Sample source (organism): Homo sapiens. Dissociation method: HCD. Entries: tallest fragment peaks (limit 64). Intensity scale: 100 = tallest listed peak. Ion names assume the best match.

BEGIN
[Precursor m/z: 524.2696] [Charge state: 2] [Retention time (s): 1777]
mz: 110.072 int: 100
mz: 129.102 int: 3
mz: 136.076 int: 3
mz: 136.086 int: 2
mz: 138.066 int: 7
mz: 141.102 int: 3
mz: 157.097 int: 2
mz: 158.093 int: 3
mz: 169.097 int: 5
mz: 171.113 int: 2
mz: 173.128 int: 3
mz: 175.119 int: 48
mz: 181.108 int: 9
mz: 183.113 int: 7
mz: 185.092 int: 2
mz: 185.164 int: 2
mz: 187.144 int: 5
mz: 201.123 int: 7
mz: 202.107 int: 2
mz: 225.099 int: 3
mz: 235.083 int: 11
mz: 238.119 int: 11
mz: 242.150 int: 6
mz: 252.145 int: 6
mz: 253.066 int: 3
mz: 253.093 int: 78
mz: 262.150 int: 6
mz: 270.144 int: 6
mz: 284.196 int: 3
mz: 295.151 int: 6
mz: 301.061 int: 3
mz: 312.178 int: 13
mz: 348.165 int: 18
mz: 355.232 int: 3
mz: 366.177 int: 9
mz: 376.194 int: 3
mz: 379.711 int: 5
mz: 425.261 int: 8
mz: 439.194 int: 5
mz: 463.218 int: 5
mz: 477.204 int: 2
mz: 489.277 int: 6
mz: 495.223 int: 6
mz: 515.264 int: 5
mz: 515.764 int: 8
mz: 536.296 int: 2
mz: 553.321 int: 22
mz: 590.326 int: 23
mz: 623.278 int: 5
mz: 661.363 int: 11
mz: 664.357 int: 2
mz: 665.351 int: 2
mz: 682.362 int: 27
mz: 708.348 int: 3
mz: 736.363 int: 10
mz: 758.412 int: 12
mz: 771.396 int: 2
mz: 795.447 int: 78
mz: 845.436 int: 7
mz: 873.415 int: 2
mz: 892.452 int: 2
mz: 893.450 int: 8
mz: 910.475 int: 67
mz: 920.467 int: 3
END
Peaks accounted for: 110.072 is imm(H), 253.093 is b2+, 795.447 is y6+, 910.475 is y7+, 175.119 is y1+, 682.362 is y5+, 553.321 is y4+, 348.165 is b3-H2O+, 312.178 is y2+, 235.083 is b2-H2O+, 736.363 is b6+, 366.177 is b3+, 425.261 is y3+, 893.450 is y7-NH3+, 495.223 is b4+, 242.150 is QL internal, 295.151 is y2-NH3+, 515.264 is parent-H2O++, 623.278 is b5+, 158.093 is y1-NH3+, 225.099 is a2+, 873.415 is b7+, 664.357 is y5-H2O+, 536.296 is y4-NH3+
Rank 1: HDLEQLHR 0.99
PTMs: none; Chemical formula: C44H70N16O14; Calculated mass: 1046.5257 Da; Precursor error: -1.0 ppm; Matched intensity: 73%; Bonds covered: 7 of 7; Taxon: Homo sapiens; Neutral mass: 1046.525 Da; Order not fixed by the main ion series: none